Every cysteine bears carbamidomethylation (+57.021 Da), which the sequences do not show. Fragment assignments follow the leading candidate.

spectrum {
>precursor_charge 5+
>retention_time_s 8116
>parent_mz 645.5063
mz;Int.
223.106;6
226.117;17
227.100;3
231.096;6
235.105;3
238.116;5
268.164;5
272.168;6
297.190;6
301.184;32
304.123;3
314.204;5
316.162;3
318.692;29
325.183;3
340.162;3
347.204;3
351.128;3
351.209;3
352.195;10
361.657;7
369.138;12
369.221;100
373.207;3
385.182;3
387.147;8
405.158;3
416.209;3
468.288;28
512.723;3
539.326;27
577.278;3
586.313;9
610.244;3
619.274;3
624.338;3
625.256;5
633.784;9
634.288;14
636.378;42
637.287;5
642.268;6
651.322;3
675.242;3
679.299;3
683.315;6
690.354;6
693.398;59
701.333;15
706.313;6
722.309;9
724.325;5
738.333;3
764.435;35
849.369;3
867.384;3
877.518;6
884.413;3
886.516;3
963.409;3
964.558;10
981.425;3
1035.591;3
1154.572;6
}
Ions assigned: {"272.17": "y2", "369.22": "y3", "468.29": "y4", "539.33": "y5", "636.38": "y6", "318.69": "y6++", "693.40": "y7", "347.20": "y7++", "764.44": "y8", "877.52": "y9", "964.56": "y10", "1035.59": "y11", "231.10": "b2", "405.16": "b4", "351.21": "y3-H2O", "352.20": "y3-NH3", "387.15": "b4-H2O", "642.27": "b7-H3PO4", "867.38": "b9-H3PO4", "981.43": "b10-H3PO4", "226.12": "internal PQ", "235.11": "internal FS", "268.16": "internal PAV", "316.16": "internal PAF", "325.18": "internal GPAV", "340.16": "internal PQN", "675.24": "internal PAS[+79.9663]PQN"}
Peptide matches: {"ETSSPAS[+79.9663]PQNLQSDTPAFSYASLAGPAVPPR": "unlikely", "ETSSPASPQNLQSDTPAFSY[+79.9663]ASLAGPAVPPR": "unlikely", "ETSSPASPQNLQSDT[+79.9663]PAFSYASLAGPAVPPR": "unlikely", "ETSSPASPQNLQSDTPAFS[+79.9663]YASLAGPAVPPR": "unlikely"}
Too few site-determining ions to place the modification firmly.

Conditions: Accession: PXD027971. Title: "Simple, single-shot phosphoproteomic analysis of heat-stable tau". Species listed for the study: Macaca mulatta and Rattus norvegicus. Peptides were produced with trypsin as the protease. The mass spectrometer used for acquisition was Q Exactive.